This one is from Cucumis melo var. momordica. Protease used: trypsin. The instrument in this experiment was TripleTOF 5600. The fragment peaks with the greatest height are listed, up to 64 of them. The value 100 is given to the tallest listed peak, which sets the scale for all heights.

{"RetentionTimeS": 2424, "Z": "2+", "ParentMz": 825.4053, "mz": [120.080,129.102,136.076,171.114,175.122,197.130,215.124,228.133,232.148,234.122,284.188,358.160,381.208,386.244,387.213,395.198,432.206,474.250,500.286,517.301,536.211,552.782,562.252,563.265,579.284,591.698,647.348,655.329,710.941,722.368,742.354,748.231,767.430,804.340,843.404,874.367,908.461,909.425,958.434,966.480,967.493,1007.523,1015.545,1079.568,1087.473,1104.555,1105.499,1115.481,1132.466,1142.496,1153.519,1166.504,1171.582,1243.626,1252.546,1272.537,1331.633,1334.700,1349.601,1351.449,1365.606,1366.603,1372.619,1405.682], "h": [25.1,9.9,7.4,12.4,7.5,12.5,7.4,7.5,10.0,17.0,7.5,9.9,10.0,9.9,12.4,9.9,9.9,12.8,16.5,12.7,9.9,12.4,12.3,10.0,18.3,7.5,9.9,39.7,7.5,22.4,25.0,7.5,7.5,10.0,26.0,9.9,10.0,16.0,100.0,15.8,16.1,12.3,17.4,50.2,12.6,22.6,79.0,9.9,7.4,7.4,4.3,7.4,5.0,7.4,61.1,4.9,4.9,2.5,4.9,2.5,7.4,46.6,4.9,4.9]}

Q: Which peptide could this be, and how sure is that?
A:
#1 LGINFFDTSPYYGR | 0.99

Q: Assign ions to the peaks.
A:
* 175.122 = y_1 +R
* 395.198 = y_3 +YG
* 655.329 = y_5 +PY
* 742.354 = y_6 +S
* 843.404 = y_7 +T
* 958.434 = y_8 +D
* 1105.499 = y_9 +F
* 1252.546 = y_10 +F
* 1366.603 = y_11 +N
* 171.114 = b_2 +LG
* 908.461 = b_8
* 1087.473 = y_9-H2O
* 1349.601 = y_11-NH3
* 381.208 = b_4-NH3
* 228.133 = internal IN
* 120.080 = imm(F)
* 136.076 = imm(Y)

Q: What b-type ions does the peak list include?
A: b2 and b8.

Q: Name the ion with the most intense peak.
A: The peak at m/z 958.434 belongs to y_8, i.e. the last 8 residues (DTSPYYGR), charge 1+.

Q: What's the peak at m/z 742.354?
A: The peak at m/z 742.354 is the ion y_6, which here means the last 6 residues (SPYYGR), charge 1+.